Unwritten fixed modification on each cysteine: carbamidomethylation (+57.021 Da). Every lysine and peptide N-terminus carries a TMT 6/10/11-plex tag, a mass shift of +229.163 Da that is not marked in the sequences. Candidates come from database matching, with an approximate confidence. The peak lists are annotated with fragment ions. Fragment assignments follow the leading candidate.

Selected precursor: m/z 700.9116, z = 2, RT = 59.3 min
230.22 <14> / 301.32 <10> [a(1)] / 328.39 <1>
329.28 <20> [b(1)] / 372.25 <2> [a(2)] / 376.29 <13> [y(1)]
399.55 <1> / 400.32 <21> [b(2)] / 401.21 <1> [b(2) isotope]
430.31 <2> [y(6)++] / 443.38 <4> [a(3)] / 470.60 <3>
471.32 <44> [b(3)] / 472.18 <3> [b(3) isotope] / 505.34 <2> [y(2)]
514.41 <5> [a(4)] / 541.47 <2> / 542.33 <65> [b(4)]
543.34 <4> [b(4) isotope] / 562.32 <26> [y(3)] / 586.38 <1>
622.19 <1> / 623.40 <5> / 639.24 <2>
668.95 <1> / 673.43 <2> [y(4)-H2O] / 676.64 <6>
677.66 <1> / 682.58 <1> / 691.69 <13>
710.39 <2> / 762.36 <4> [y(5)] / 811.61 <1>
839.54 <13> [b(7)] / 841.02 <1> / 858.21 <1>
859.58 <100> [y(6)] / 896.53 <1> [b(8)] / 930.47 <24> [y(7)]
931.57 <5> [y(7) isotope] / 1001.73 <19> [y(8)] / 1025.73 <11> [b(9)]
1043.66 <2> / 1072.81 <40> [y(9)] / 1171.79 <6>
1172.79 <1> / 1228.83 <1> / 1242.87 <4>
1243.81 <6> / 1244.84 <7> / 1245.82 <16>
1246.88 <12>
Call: VAAAPAEGEK 0.99
Calculated monoisotopic mass: 1399.8077 Da
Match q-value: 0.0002
Protein: Ubiquitin-activating enzyme E1 1 (PAPYR_214, A0ABQ8UWM5)
Measured neutral mass: 1399.809 Da
Residues whose order the peaks leave open: A6-E7

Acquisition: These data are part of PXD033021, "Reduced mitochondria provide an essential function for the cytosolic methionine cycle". The sample material stems from Paratrimastix pyriformis. Digested with trypsin. Acquisition: CID on Orbitrap Fusion. Fragment m/z values are accurate only to about 0.5.